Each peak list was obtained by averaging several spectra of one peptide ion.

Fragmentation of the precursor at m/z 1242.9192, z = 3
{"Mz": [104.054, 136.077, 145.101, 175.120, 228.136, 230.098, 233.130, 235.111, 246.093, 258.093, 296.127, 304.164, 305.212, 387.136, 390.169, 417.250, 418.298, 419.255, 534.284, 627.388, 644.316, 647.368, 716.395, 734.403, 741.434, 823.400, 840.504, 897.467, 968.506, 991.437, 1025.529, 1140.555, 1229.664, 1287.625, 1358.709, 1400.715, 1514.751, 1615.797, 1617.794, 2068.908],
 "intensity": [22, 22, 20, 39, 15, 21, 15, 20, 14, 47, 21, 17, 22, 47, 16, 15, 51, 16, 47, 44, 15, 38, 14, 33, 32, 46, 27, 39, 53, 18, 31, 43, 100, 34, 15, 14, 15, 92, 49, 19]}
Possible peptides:
1) (+304.21)-NDLSYAGN(+0.98)FLNMMFSTPC(+57.02)EPYEVNPILER, almost certain, 99%
Monoisotopic mass: 3725.7359 Da | Explained intensity: 80% | Bonds covered: 20 of 28 | From protein: Citrate synthase (gltA, P0ABH7) | Residues: 190-218
Peaks accounted for:
104.054: imm(M)
136.077: imm(Y)
175.120: y1
228.136: int(LN)
230.098: int(PC(+57.02)-CO)
235.111: int(YA)
246.093: int(NM)
258.093: int(PC(+57.02))
304.164: y2
305.212: tag ion
387.136: int(PC(+57.02)E)
390.169: int(EPY)
417.250: y3
419.255: b1
534.284: b2
627.388: y5
647.368: b3
716.395: b4-H2O
734.403: b4
741.434: y6
840.504: y7
897.467: b5
968.506: b6
1025.529: b7
1140.555: b8
1229.664: y10
1287.625: b9
1358.709: y11
1400.715: b10
1514.751: b11
1615.797: y13

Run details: The material is from Escherichia coli. Frag. method: HCD.